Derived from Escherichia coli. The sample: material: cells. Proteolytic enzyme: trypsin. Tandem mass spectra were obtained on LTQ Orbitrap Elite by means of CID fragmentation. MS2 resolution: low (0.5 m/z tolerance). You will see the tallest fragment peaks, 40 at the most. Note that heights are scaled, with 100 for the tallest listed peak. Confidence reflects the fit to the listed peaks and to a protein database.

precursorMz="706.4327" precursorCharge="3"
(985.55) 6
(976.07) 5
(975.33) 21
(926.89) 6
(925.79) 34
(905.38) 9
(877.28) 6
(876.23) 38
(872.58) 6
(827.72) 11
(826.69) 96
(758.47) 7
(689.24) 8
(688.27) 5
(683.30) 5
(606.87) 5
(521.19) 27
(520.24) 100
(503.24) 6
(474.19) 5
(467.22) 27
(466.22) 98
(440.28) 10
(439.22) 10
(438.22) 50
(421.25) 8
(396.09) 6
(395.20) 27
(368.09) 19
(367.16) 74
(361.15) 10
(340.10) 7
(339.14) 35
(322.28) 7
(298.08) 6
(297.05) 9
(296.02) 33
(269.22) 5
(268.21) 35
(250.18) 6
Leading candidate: APVVVPAGVDVKINGQVITIK - 99%
Modifications: none; Chemical formula: C97H169N25O27; Precursor mass error: +6.7 ppm; Intensity explained: 66%; Bond coverage: 11 of 20; Protein: Large ribosomal subunit protein uL6 (rplF, P0AG57); Location: 7-27; Precursor neutral mass: 2116.276 Da; Order taken from the database: A1-P2, P6-D10, G15-V17, T19-K21
Fragment matches: b3-H2O = 250.18, b3 = 268.21, a4 = 339.14, y3 = 361.15, b4 = 367.16, b4 iso1 = 368.09, a5 = 438.22, b5 = 466.22, b5 iso1 = 467.22, y4 = 474.19, b11^2 = 503.24, y11^2 = 606.87, y7 = 758.47, y16^2 = 826.69, y8 = 872.58, y17^2 = 876.23, b10 = 905.38, y18^2 = 925.79, y19^2 = 975.33, y9 = 985.55